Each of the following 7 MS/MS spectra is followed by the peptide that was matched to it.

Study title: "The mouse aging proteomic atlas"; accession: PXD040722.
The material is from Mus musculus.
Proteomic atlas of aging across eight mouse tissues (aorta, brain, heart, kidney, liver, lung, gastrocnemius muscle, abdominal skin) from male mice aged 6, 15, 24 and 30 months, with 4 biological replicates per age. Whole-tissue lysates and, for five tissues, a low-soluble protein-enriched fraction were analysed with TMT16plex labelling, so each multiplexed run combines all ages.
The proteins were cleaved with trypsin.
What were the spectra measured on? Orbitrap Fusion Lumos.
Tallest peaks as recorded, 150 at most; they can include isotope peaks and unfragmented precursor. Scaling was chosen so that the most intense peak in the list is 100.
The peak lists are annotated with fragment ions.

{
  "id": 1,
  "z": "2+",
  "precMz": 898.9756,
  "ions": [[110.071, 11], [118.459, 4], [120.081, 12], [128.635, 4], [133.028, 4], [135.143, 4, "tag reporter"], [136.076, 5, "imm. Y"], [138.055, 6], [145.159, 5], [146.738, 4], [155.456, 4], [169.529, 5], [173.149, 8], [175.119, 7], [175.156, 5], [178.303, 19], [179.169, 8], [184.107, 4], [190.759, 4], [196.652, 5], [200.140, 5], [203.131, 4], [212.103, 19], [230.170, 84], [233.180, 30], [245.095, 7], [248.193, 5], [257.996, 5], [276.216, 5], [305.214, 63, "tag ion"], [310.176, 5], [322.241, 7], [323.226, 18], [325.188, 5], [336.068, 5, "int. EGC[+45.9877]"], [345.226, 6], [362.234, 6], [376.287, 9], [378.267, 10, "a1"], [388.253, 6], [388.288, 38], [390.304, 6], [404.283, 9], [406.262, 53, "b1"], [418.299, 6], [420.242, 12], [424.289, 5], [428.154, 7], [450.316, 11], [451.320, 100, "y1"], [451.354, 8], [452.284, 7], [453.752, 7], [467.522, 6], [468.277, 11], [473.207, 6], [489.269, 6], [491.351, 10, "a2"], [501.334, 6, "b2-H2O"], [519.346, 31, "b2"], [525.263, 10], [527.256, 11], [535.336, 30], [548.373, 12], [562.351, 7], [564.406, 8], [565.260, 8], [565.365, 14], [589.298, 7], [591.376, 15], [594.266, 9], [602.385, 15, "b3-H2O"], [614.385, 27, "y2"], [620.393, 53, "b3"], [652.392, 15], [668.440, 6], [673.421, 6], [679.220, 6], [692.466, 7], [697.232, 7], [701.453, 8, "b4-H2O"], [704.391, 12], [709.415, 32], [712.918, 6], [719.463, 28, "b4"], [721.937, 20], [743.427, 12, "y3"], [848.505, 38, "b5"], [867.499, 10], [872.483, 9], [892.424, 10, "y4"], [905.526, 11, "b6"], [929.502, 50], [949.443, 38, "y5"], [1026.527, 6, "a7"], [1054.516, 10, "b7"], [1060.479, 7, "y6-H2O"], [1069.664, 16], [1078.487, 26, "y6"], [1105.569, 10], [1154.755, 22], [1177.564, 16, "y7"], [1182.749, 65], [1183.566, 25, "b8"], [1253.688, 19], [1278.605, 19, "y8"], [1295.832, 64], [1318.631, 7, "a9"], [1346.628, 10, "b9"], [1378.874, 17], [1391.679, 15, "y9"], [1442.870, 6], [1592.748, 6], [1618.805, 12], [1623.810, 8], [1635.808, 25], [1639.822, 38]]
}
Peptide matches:
- [+304.2071]-TLTVEGC[+45.9877]EYK[+304.2071] (90%)
From protein: Proteasome activator complex subunit 4 (Psme4, Q5SSW2)

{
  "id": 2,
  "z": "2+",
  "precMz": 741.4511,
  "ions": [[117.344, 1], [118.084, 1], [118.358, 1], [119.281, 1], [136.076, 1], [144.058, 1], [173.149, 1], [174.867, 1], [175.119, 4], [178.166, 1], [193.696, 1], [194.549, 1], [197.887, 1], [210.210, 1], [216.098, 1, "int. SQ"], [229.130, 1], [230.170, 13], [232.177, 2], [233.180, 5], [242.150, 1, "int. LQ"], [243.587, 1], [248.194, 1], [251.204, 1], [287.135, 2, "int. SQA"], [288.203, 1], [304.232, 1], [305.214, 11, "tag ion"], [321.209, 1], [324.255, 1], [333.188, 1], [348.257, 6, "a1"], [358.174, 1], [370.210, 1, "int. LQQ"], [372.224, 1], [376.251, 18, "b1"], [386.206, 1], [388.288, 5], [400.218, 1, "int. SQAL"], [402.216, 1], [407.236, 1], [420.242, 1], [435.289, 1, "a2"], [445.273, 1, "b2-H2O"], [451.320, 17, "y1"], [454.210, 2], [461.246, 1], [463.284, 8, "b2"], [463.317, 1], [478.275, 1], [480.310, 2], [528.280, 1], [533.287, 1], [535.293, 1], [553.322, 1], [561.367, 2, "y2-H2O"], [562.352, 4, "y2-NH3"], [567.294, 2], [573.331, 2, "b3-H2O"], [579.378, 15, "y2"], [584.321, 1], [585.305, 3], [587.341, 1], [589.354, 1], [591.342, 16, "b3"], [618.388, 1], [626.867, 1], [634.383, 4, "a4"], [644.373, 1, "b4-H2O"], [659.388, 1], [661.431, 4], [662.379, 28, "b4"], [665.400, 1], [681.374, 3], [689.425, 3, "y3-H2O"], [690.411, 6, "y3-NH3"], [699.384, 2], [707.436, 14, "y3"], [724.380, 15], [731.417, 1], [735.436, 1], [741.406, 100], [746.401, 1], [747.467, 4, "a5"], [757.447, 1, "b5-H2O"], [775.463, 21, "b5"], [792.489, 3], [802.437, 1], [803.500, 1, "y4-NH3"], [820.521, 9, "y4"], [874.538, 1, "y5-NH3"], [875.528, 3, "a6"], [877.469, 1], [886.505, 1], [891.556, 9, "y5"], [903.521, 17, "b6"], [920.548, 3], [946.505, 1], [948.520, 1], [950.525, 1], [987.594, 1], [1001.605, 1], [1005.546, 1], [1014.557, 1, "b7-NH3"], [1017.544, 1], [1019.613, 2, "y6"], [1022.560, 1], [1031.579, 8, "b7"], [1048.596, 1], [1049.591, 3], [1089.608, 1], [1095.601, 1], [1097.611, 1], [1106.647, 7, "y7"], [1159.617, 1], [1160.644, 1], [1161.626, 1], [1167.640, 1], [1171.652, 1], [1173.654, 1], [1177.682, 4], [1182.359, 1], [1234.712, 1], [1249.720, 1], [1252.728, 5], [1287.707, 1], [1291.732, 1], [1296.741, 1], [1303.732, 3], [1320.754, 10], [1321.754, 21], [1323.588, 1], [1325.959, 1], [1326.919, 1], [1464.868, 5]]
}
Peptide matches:
- [+304.2071]-ASQALQQK[+304.2071] (99%)
Chemical formula: C52[13C]14H114N14[15N]4O19
Precursor mass error: +1.2 ppm
Share of listed intensity explained: 48%
From protein: SEC14 domain and spectrin repeat-containing protein 1 (Sestd1, Q80UK0)

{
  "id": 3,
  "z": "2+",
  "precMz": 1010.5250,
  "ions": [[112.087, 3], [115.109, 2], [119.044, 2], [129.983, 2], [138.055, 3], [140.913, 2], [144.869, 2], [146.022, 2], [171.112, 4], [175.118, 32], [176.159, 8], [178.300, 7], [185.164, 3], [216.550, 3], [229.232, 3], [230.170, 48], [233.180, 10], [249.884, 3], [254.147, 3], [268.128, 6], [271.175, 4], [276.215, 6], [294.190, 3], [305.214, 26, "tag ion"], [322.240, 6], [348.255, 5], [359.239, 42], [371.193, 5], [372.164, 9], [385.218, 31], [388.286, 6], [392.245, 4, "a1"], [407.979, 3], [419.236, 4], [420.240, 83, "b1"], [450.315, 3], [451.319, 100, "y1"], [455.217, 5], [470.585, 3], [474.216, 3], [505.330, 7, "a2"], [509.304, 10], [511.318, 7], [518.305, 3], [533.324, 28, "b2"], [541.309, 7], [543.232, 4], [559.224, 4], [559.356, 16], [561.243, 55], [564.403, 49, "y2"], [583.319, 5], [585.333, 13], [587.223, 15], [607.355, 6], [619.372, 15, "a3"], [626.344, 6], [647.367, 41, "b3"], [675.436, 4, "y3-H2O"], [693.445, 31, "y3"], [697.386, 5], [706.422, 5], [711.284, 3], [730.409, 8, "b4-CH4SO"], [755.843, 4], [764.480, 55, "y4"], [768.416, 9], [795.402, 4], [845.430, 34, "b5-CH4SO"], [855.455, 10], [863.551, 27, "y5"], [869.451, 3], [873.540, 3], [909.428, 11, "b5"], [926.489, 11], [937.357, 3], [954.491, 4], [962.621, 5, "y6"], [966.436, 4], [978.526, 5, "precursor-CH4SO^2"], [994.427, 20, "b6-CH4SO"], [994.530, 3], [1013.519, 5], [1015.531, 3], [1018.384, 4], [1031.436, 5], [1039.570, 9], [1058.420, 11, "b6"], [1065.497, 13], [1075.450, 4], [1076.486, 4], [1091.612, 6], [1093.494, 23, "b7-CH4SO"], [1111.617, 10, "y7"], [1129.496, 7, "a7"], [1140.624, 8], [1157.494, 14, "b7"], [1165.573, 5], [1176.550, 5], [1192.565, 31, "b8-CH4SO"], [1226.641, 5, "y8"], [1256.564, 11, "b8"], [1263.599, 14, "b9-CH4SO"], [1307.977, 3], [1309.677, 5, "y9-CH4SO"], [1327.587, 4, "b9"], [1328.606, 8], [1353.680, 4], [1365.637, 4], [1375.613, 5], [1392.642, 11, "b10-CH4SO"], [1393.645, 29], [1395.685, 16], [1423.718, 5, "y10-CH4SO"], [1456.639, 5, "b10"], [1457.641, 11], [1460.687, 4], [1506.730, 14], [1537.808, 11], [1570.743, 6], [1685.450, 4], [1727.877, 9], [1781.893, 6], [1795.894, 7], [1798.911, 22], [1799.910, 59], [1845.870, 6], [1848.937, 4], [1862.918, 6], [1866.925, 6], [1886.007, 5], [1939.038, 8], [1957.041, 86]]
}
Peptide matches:
- [+304.2071]-DLNM[+15.9949]DC[+45.9877]VVAEIK[+304.2071] (90%)

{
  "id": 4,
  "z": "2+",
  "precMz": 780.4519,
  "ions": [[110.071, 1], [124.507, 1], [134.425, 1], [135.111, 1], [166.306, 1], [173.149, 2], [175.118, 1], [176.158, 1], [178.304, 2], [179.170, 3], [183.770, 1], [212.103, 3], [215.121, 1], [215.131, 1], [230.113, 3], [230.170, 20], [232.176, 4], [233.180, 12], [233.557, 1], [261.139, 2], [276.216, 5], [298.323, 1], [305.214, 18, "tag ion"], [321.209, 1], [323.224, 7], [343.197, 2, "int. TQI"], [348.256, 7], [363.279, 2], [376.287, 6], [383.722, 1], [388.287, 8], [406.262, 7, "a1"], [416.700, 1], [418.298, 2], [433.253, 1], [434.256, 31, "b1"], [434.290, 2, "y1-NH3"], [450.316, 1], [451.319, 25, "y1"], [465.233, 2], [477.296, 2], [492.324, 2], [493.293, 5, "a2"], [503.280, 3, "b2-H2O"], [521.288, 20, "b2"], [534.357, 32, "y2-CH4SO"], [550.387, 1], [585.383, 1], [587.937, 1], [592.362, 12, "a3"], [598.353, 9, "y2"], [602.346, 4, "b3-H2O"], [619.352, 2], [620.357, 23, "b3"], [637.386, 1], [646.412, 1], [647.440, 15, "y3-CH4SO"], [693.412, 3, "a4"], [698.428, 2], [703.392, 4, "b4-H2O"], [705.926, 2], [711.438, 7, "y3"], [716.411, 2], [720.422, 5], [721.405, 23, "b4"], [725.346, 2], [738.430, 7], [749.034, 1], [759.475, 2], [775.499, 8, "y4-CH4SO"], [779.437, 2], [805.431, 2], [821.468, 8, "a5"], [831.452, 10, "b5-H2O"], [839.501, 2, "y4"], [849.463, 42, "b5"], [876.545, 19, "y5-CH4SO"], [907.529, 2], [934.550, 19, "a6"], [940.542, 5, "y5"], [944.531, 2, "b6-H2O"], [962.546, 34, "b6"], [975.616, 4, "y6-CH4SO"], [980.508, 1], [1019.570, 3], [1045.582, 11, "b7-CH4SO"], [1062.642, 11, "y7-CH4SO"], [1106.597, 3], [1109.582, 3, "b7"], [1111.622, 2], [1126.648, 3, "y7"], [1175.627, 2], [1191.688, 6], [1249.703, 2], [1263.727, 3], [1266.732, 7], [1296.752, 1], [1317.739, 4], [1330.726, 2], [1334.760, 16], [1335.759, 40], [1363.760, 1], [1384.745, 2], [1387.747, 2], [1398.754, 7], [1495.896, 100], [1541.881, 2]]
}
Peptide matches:
- [+304.2071]-ESVTQIM[+15.9949]K[+304.2071] (99%)
Chemical formula: C55[13C]14H120N12[15N]4O21S
Precursor mass error: +0.4 ppm
Share of listed intensity explained: 54%
From protein: Sphingosine-1-phosphate lyase 1 (Sgpl1, Q8R0X7)

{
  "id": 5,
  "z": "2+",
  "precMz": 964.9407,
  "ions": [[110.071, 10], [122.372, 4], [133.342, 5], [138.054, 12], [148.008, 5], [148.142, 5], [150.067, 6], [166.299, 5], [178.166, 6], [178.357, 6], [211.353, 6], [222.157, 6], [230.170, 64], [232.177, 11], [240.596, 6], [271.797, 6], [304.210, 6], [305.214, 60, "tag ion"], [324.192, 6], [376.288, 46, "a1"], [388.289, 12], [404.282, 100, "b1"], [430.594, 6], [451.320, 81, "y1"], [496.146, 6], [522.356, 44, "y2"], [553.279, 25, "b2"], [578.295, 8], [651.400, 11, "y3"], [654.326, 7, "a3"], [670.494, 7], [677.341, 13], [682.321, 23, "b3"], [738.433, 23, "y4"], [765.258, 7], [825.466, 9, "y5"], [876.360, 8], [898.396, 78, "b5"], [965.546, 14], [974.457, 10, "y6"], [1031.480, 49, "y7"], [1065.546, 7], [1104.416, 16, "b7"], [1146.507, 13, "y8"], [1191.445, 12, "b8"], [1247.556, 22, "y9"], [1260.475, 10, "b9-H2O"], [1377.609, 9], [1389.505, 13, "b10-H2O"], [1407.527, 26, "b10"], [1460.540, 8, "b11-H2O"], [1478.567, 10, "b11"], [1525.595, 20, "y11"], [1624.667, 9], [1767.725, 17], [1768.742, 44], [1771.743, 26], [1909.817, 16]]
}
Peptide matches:
- [+304.2071]-VC[+45.9877]ETDGC[+45.9877]SSEAK[+304.2071] (90%)
From protein: Methionine aminopeptidase 1 (Metap1, Q8BP48)

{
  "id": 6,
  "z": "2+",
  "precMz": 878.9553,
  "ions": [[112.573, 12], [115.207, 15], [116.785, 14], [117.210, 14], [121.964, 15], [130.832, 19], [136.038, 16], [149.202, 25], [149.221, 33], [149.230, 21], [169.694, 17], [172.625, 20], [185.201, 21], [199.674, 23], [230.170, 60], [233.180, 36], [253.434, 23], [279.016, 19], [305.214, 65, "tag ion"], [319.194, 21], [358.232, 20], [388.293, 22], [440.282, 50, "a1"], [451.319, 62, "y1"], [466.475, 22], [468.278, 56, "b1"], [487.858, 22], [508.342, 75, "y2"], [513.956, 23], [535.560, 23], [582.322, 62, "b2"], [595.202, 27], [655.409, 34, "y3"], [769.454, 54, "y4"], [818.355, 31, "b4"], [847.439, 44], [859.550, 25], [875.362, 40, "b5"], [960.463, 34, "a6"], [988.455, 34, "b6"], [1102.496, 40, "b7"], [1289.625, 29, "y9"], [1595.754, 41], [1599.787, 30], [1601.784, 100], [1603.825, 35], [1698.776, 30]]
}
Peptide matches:
- [+304.2071]-YNC[+45.9877]SGLNFGK[+304.2071] (90%)
From protein: Thioredoxin-related transmembrane protein 2 (Tmx2, Q9D710)

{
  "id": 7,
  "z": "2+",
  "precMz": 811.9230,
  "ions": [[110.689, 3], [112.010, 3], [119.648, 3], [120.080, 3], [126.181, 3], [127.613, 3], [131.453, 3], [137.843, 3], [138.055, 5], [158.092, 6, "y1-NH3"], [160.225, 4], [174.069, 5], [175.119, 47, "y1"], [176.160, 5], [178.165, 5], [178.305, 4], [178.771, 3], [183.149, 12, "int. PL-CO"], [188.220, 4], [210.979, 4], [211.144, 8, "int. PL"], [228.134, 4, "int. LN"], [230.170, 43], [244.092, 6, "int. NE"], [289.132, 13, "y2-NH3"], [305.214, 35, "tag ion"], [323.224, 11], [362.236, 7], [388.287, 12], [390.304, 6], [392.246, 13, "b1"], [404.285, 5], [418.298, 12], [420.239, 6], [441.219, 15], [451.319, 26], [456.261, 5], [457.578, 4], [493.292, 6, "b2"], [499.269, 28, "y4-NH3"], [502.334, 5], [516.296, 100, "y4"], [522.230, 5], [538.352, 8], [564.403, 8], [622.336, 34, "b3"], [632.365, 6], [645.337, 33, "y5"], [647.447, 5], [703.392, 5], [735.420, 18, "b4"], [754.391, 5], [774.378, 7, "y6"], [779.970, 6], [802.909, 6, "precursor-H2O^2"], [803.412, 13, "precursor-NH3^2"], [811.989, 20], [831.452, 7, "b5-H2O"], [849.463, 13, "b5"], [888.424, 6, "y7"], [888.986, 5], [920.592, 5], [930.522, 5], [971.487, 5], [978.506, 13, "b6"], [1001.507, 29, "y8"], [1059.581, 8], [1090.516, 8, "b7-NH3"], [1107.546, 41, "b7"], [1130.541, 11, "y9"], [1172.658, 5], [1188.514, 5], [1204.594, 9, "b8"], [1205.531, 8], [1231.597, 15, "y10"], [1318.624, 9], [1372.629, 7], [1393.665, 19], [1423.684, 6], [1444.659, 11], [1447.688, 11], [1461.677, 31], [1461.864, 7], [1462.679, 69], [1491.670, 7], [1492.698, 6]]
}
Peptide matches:
- [+304.2071]-STELNEEPLMR (99%)
Chemical formula: C62[13C]7H116N16[15N]2O24S
Precursor mass error: +0.5 ppm
Share of listed intensity explained: 51%
From protein: Collagen alpha-3(VI) chain (Col6a3, E9PWQ3)